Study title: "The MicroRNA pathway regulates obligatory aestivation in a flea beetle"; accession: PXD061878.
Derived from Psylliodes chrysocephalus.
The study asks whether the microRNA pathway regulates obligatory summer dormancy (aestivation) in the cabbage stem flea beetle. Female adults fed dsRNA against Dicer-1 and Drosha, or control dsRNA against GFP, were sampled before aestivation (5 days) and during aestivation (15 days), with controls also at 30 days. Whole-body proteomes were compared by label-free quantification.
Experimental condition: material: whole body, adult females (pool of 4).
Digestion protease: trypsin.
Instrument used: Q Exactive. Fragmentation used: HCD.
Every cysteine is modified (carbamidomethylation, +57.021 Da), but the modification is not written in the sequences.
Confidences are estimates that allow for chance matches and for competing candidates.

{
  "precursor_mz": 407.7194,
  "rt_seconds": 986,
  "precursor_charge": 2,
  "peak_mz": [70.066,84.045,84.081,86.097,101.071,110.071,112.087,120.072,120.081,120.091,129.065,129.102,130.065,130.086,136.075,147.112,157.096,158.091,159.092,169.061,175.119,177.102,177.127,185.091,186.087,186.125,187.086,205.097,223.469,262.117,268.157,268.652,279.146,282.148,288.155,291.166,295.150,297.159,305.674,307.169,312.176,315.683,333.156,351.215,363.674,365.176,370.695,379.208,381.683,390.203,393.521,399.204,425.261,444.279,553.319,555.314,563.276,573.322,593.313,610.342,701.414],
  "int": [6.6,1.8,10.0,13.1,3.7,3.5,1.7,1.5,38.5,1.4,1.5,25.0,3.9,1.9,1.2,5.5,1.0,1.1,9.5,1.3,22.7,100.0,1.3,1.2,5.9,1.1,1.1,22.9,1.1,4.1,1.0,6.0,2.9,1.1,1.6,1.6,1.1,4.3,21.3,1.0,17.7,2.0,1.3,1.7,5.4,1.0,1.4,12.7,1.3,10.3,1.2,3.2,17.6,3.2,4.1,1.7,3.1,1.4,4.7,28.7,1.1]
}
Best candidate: GFGQLHR
Reliability: 0.99
Mods: none
Calculated monoisotopic mass: 813.4246 Da
Mass error: -0.4 ppm
Intensity explained: 75%
Source protein: Cytochrome b-c1 complex subunit 8 (PSYICH_LOCUS4723, A0A9P0G8J7)
Protein positions: 4-10
Neutral mass: 813.424 Da
Order not shown by the fragments: none
Peak assignments: 177.102 is a2+; 120.081 is imm F; 610.342 is y5+; 205.097 is b2+; 175.119 is y1+; 305.674 is y5++; 312.176 is y2+; 425.261 is y3+; 86.097 is imm L/I; 379.208 is y6++; 268.652 is y4-NH3++; 186.087 is internal GQ; 593.313 is y5-NH3+; 297.159 is y5-NH3++; 553.319 is y4+; 262.117 is b3+; 101.071 is imm Q; 110.071 is imm H; 399.204 is precursor-NH3++; 84.045 is imm Q-NH3; 112.087 is imm R-NH3; 370.695 is y6-NH3++; 333.156 is internal FGQ; 295.150 is y2-NH3+; 158.091 is y1-NH3+; 187.086 is b2-H2O+